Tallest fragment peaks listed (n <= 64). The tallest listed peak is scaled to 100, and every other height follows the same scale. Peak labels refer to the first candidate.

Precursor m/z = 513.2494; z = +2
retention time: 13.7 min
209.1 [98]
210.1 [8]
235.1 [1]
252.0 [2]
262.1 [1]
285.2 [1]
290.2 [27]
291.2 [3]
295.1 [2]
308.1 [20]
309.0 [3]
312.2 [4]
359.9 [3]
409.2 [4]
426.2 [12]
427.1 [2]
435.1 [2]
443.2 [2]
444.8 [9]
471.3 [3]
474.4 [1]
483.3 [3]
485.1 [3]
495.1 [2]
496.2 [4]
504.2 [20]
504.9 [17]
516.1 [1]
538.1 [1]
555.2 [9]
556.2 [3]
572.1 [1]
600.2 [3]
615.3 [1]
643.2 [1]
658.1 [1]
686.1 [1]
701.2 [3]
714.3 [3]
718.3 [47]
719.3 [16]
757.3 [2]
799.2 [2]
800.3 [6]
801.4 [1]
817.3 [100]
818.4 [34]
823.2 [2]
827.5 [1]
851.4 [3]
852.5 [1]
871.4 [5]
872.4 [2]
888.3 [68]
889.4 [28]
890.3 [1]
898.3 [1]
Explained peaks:
y(2): 312.2
y(3): 426.2
y(4): 555.2
y(5): 718.3
y(5)++: 359.9
y(6): 817.3
y(7): 888.3
y(7)++: 444.8
b(2): 209.1
b(3): 308.1
b(4): 471.3
b(5): 600.2
b(6): 714.3
b(7): 851.4
y(5)-NH3: 701.2
y(6)-NH3: 800.3
y(7)-NH3: 871.4
b(3)-H2O: 290.2
parent-H2O++: 504.2
y(3) iso1: 427.1
y(4) iso1: 556.2
y(5) iso1: 719.3
y(6)-NH3 iso1: 801.4
y(6) iso1: 818.4
b(7) iso1: 852.5
y(7)-NH3 iso1: 872.4
y(7) iso1: 889.4
Assignment: HAVYENHR
Conf.: confident
Also possible: n/a
PTMs: none | Precursor error: +0.4 ppm | Protein: Galactokinase (galK, P39574) | Protein positions: 273-280 | Protein's organism: Bacillus subtilis | Observed mass: 1024.484 Da

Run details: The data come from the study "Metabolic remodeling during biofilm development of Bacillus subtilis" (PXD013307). The material is from Bacillus subtilis subsp. subtilis NCIB 3610 = ATCC 6051 = DSM 10. Sample conditions: strain: NCIB 3610; material: pellicle biofilm cells; time: 32 h. For digestion, trypsin was used. Ion dissociation was performed by HCD. Fragment tolerance: 0.5 m/z.